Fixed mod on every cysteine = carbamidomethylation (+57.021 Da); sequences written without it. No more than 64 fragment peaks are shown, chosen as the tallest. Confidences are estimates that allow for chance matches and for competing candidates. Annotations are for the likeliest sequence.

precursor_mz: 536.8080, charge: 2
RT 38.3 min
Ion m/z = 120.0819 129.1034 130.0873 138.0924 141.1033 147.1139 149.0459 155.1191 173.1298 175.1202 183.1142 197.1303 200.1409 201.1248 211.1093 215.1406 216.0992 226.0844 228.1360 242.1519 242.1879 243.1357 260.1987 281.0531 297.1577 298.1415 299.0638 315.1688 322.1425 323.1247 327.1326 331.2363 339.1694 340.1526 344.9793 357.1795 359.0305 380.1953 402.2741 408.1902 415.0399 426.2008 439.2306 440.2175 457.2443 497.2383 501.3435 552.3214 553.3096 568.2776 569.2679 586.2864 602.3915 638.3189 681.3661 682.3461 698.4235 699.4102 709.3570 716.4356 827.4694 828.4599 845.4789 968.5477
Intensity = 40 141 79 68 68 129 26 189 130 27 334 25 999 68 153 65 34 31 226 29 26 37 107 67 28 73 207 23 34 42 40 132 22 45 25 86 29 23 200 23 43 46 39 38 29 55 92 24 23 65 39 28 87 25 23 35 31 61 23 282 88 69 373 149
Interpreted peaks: 147.1139: y1, 260.1987: y2, 331.2363: y3, 402.2741: y4, 501.3435: y5, 602.3915: y6, 716.4356: y7, 845.4789: y8, 228.1360: b2, 357.1795: b3, 129.1034: y1-18, 130.0873: y1-17, 242.1879: y2-18, 698.4235: y7-18, 699.4102: y7-17, 827.4694: y8-18, 828.4599: y8-17, 211.1093: b2-17, 339.1694: b3-18, 340.1526: b3-17, 200.1409: a2, 173.1298: int TV-28, 183.1142: int TV-18, 201.1248: int TV, 215.1406: int LE-28, 216.0992: int NT, 242.1519: int VAA, 243.1357: int LE, 297.1577: int NTV-18, 315.1688: int NTV
ID: NLENTVAALK
Estimated probability: 99%
Next best: -
Elemental formula: C46H81N13O16 | Monoisotopic mass: 1071.5924 Da | Intensity explained: 71% | Bonds covered: 8 of 9

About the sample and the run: The sample analysed here came from Homo sapiens. Ion dissociation was performed by HCD.